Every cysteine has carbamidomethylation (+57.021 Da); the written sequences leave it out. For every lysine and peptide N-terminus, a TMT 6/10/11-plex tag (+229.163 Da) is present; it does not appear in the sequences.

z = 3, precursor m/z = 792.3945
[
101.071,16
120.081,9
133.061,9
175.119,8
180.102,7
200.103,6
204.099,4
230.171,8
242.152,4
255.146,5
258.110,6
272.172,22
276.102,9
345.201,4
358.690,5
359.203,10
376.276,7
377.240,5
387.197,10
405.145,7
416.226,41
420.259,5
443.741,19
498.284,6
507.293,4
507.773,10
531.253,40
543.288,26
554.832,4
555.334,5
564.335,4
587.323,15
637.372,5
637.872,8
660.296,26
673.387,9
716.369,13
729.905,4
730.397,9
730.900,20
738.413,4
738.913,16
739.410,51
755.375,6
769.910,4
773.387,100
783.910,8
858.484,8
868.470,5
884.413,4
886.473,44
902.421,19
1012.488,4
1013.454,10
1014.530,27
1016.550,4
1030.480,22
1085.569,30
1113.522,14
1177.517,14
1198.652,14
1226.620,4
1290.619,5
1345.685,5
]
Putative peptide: DLEEGIQALM[+15.9949]QELEDGSPR - 99%
Modifications: oxidation on M10
Elemental formula: C96[13C]4H164N25[15N]O38S
Calculated mass: 2374.1525 Da
Residues the ladder does not order: L2-E3
Peak annotations:
101.071	Q immonium
175.119	y1
200.103	y4-17^2
230.171	whole tag
242.152	IQ internal
255.146	y2-17
258.110	QE internal
272.172	y2
276.102	M[+15.9949]Q internal
345.201	b1
359.203	y3
387.197	y7^2
405.145	M[+15.9949]QE internal
416.226	y4
531.253	y5
587.323	b3
660.296	y6
716.369	b4
755.375	b5-18
773.387	b5
868.470	b6-18
884.413	y8-18
886.473	b6
902.421	y8
1013.454	y9-17
1014.530	b7
1030.480	y9
1085.569	b8
1113.522	y10-64
1177.517	y10
1198.652	b9
1345.685	b10

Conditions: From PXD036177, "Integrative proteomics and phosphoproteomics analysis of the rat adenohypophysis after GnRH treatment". Derived from Rattus norvegicus. Recorded for this sample: material: adenohypophysis; multiplexed conditions: negative control and GnRH (gonadorelin) treated. Digest: trypsin. The instrument in this experiment was Q Exactive HF; ions were fragmented by HCD.